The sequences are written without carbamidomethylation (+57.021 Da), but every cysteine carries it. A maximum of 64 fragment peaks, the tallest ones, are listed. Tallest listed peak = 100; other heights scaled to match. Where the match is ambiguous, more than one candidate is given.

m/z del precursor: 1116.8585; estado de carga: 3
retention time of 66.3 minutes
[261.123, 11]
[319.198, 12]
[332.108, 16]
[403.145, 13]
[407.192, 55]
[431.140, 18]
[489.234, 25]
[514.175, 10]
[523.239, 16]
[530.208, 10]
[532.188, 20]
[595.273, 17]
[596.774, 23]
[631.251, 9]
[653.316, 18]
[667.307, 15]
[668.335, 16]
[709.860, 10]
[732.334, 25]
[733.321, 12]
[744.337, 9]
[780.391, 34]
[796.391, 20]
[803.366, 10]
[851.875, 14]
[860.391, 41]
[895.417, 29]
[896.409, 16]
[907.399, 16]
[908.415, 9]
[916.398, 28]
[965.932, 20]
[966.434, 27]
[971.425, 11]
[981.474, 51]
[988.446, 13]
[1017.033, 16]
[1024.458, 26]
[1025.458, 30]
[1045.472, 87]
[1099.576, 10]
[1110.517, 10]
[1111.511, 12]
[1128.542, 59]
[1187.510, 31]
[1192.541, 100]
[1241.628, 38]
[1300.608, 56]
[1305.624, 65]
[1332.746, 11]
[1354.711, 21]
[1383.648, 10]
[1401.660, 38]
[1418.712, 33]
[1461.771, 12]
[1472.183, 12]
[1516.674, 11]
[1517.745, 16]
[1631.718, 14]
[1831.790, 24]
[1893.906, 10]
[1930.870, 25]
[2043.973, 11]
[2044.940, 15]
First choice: KYDPYLDEYLTDDAEVIIFGQGAHM[+15.9949]ETAK, confident
Mods: oxidation on M25
Calculated mass: 3347.5544 Da
Precursor error: -0.2 ppm
Intensity explained: 83%
Protein's organism: Moorella thermoacetica
Neutral mass: 3347.554 Da
Residues the ladder does not order: K1-D3, P4-Y5, Y9-L10, M25-E26, T27-K29
Ions assigned:
internal PY 261.123
y3 319.198
internal TDD 332.108
internal TDDA 403.145
b3 407.192
internal DDAE 431.140
internal DPYL 489.234
y10^2+ 523.239
y5 595.273
y11^2+ 596.774
y12^2+ 653.316
b5 667.307
y6-CH4SO 668.335
y13^2+ 709.860
y6 732.334
b6 780.391
y8-CH4SO 796.391
y7 803.366
b14^2+ 851.875
y8 860.391
b7 895.417
b15-H2O^2+ 907.399
b15^2+ 916.398
b16^2+ 965.932
b16^2+ isotope 966.434
y9-NH3 971.425
y10-CH4SO 981.474
y9 988.446
b8 1024.458
b8 isotope 1025.458
y10 1045.472
y11-CH4SO 1128.542
y11 1192.541
y12-CH4SO 1241.628
b10 1300.608
y12 1305.624
y13-CH4SO 1354.711
b11-H2O 1383.648
b11 1401.660
y13 1418.712
b12 1516.674
b13 1631.718
b15 1831.790
b16 1930.870

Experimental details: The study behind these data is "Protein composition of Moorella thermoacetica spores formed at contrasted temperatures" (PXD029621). The sample derives from Moorella thermoacetica ATCC 39073. Sample conditions: strain: ATCC 39073; material: spores; treatment: sporulation at 55 °C; medium: meat liver agar; extract: total spore protein extract. The peptides come from proteins digested with trypsin. Fragmentation was carried out by HCD, with Exactive Plus as the instrument.